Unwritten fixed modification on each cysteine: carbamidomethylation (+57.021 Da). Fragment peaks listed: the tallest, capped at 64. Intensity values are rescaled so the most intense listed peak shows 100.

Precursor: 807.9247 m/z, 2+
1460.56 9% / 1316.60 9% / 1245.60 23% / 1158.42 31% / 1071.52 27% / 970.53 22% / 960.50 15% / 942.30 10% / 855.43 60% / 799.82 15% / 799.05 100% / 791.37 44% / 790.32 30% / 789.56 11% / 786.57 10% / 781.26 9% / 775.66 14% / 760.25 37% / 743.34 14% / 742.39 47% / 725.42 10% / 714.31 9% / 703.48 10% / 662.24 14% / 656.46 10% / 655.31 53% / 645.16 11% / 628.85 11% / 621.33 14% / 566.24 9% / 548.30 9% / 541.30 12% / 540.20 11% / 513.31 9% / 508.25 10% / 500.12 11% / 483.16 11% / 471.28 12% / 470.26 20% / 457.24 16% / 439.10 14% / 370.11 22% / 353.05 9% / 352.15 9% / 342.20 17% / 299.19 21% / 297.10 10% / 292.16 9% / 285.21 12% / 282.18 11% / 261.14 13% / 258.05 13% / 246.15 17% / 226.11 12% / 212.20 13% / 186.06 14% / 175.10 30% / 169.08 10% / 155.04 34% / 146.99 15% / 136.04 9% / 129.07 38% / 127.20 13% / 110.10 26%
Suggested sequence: [+26.0157]-KGSASSTDLSPQAIAR (confidence 85%)
Calculated monoisotopic mass: 1613.8373 Da
Mass error: -1.5 ppm
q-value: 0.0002
Stretches of unproven order: P11-A13
Peak identities:
1460.56 9% y15 / 1316.60 9% y13 / 1245.60 23% y12 / 1158.42 31% y11 / 1071.52 27% y10 / 970.53 22% y9 / 960.50 15% b10 / 942.30 10% unassigned / 855.43 60% y8 / 799.82 15% unassigned / 799.05 100% precursor-H2O 2+ / 791.37 44% unassigned / 790.32 30% unassigned / 789.56 11% unassigned / 786.57 10% unassigned / 781.26 9% unassigned / 775.66 14% unassigned / 760.25 37% b8 / 743.34 14% y7 13C / 742.39 47% y7 / 725.42 10% y7-NH3 / 714.31 9% unassigned / 703.48 10% unassigned / 662.24 14% unassigned / 656.46 10% y6 13C / 655.31 53% y6 / 645.16 11% b7 / 628.85 11% b13 2+ / 621.33 14% unassigned / 566.24 9% unassigned / 548.30 9% unassigned / 541.30 12% y5-NH3 / 540.20 11% y5-H2O / 513.31 9% unassigned / 508.25 10% unassigned / 500.12 11% unassigned / 483.16 11% unassigned / 471.28 12% unassigned / 470.26 20% unassigned / 457.24 16% b5 / 439.10 14% b5-H2O / 370.11 22% b4 / 353.05 9% unassigned / 352.15 9% b4-H2O / 342.20 17% a4 or y3-NH3 / 299.19 21% b3 / 297.10 10% unassigned / 292.16 9% unassigned / 285.21 12% unassigned / 282.18 11% b3-NH3 / 261.14 13% unassigned / 258.05 13% unassigned / 246.15 17% y2 / 226.11 12% unassigned / 212.20 13% b2 / 186.06 14% unassigned / 175.10 30% y1 / 169.08 10% unassigned / 155.04 34% b1 / 146.99 15% unassigned / 136.04 9% unassigned / 129.07 38% unassigned / 127.20 13% a1 / 110.10 26% unassigned

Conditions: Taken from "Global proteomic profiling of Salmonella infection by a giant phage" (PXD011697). Sample from Salmonella phage SPN3US. Experimental condition: material: cells; medium: M9CA medium with glucose. Protein cleavage by trypsin. The mass spectrometer used for acquisition was Orbitrap Fusion Lumos. Low-resolution MS/MS; allow 0.5 m/z on fragment masses.